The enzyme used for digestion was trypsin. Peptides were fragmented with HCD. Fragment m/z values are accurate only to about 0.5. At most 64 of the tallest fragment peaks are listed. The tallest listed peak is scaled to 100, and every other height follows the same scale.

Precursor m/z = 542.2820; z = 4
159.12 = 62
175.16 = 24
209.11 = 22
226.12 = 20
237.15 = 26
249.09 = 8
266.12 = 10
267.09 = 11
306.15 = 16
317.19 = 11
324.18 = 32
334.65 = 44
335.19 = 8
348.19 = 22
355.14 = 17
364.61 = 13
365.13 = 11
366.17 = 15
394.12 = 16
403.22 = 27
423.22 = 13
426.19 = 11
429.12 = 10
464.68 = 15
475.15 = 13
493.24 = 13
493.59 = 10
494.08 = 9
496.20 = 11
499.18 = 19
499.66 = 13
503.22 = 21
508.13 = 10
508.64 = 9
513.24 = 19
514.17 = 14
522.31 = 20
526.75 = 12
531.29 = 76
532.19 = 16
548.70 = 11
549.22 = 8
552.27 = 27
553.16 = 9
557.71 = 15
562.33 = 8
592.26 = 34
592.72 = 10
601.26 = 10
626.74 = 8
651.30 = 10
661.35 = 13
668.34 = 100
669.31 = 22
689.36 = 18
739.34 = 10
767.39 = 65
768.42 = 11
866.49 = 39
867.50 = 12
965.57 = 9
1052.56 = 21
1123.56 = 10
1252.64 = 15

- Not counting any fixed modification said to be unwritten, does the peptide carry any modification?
  No, nothing to report.

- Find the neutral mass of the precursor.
  From (m/z − 1.00728) × 4 we get 2165.099 Da.

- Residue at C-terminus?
  It is arginine (R).

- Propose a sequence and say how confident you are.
  SVHVEHPQEASVVVHQVER
Estimated confidence: 99%

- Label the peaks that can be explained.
  159.12,a(2)
175.16,y(1)
266.12,y(4)++
306.15,b(3)-H2O
324.18,b(3)
334.65,y(5)++
403.22,y(3)
423.22,b(4)
513.24,y(4)-H2O or b(9)-H2O++
522.31,b(9)++
526.75,y(9)++
531.29,y(4)
532.19,y(4) 13C
552.27,b(5)
553.16,b(5) 13C
557.71,b(10)++
562.33,y(10)++
592.26,b(11)-H2O++
601.26,b(11)++
626.74,y(11)++
651.30,y(5)-NH3 or b(12)++
668.34,y(5)
669.31,y(5) 13C
689.36,b(6)
739.34,y(13)++
767.39,y(6)
866.49,y(7)
867.50,y(7) 13C
965.57,y(8)
1052.56,y(9)
1123.56,y(10)
1252.64,y(11)

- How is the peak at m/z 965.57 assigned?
  The signal at m/z 965.57 is annotated y(8): the last 8 residues (VVVHQVER), charge 1+.

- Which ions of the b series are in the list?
  b3, b4, b5, b6, b9, b10 and b11.